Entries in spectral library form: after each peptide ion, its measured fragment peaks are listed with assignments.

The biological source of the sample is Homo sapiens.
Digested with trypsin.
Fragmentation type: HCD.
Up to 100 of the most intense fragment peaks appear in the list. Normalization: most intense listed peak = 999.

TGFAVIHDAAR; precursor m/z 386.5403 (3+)
* 83.061;18
* 84.045;161
* 84.082;111
* 86.061;22
* 86.092;18
* 86.097;331 = L/I immonium
* 87.056;18
* 88.040;11 = D immonium
* 91.688;14
* 93.070;11
* 100.076;43
* 101.071;13
* 103.055;43
* 104.053;19
* 110.064;10
* 110.072;402 = H immonium
* 112.088;22 = R-17 immonium
* 113.071;73
* 115.051;21
* 115.087;16
* 116.071;16
* 120.081;999 = F immonium
* 128.082;12
* 129.103;97
* 130.086;46
* 131.082;286 = a2
* 136.076;23
* 140.081;11
* 141.066;12 = b2-18
* 143.118;166 = int AV-28
* 147.113;59
* 158.092;21 = y1-17
* 159.076;214 = b2
* 166.062;20
* 171.113;87 = int AV
* 175.119;196 = y1
* 177.102;273 = int GF-28
* 185.164;74 = int VI-28
* 191.118;159 = int FA-28
* 205.097;231 = int GF
* 212.103;13
* 213.160;16 = int VI
* 219.113;213 = int FA
* 223.155;64 = int IH-28
* 231.113;16
* 246.156;20 = y2
* 251.150;118 = int IH
* 253.093;56 = int HD
* 260.197;15
* 273.160;11
* 276.135;304 = y5-18^2+
* 285.143;498 = y5^2+
* 288.135;15 = b3-18
* 317.157;14
* 317.193;304 = y3
* 318.178;78
* 321.861;12
* 327.079;12
* 327.586;11
* 341.685;232 = y6^2+
* 347.209;51
* 350.219;12 = int VIH
* 365.809;48
* 366.015;11
* 369.123;14
* 375.203;61 = int GFAV
* 388.242;16
* 391.220;147 = y7^2+
* 395.171;14
* 415.193;16 = y4-17
* 426.738;217 = y8^2+
* 432.220;355 = y4
* 438.657;10
* 450.270;14
* 490.249;13
* 500.273;48 = y9^2+
* 512.262;22
* 521.311;16
* 528.786;88 = y10^2+
* 536.279;13
* 569.278;600 = y5
* 634.392;22
* 682.362;475 = y6
* 781.430;144 = y7
* 852.465;111 = y8
* 1011.211;13
Certainty: very high

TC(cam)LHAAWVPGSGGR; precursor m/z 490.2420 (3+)
* 102.055;64
* 104.053;31
* 110.072;293 = H immonium
* 112.070;27
* 112.087;37 = R-17 immonium
* 115.051;36 = int GG
* 115.087;141
* 116.071;57
* 119.082;41
* 120.081;552
* 124.040;34
* 127.087;44 = int PG-28
* 129.103;118
* 130.065;212
* 130.086;41
* 132.081;29
* 136.076;161
* 136.484;27
* 141.066;177
* 141.103;45
* 147.113;38
* 155.081;127 = int PG
* 158.092;50 = y1-17
* 159.077;130
* 159.092;198 = W immonium
* 169.134;47
* 175.119;219 = y1
* 179.806;29
* 187.071;49
* 201.124;48
* 203.102;49
* 212.102;35
* 225.099;34
* 231.097;50
* 242.116;36
* 251.152;31 = int LH
* 262.085;56 = b2
* 263.105;32
* 265.638;613 = y6^2+
* 370.689;39
* 376.192;71 = y4
* 420.694;41 = b7^2+
* 433.216;537 = y5
* 454.266;60
* 457.742;37
* 473.270;123
* 475.804;38
* 477.760;44
* 479.760;50
* 480.868;141
* 481.265;68
* 481.864;49
* 482.258;50
* 498.984;72
* 505.698;48
* 513.276;62
* 515.151;45
* 515.897;47
* 517.276;126
* 517.401;43
* 517.523;136
* 517.653;57
* 519.529;43
* 521.407;102
* 521.528;66
* 523.285;68
* 525.270;45
* 528.026;51
* 530.268;999 = y6
* 534.535;44
* 537.292;128
* 545.716;42
* 564.286;60
* 570.554;47
* 582.448;41
* 583.267;158 = b5
* 584.736;65
* 589.817;45
* 595.859;41
* 596.332;52
* 601.373;40
* 607.983;38
* 608.969;52
* 615.317;42
* 623.983;44
* 626.329;39
* 632.335;64
* 634.341;48
* 654.291;263 = b6
* 665.520;42
* 666.349;37
* 711.341;39
* 810.394;45
* 812.385;118 = a7
* 840.377;182 = b7
* 939.435;53 = b8
* 1337.607;44
Certainty: very high